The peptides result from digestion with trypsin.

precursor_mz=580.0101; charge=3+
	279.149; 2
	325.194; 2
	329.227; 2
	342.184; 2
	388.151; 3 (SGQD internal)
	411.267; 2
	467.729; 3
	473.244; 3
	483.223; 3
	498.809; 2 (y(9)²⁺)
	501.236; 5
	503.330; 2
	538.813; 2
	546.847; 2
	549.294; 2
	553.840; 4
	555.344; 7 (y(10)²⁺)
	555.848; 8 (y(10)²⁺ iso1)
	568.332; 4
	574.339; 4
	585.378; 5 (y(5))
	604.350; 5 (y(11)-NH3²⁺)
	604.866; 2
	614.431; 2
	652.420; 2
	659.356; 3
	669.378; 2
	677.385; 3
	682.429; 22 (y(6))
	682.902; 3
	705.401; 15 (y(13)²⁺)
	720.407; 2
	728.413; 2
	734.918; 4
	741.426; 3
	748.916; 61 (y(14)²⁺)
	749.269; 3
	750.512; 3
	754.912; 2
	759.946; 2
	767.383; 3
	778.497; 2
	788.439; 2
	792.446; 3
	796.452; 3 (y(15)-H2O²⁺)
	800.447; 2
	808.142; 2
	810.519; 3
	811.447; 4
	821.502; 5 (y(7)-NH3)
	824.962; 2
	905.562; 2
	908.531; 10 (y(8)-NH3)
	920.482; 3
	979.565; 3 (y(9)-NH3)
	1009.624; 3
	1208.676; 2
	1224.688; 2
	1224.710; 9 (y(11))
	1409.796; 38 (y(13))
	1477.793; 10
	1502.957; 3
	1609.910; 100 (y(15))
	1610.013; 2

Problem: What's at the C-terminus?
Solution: R = arginine.

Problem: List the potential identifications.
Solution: KLSGQDIASRPLLSPR, confident

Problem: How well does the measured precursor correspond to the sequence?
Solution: Calculated m/z 580.0038 implies an error of +10.8 ppm.

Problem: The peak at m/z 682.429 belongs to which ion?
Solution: m/z 682.429 is due to y(6), that is, the last 6 residues (PLLSPR), charge 1+.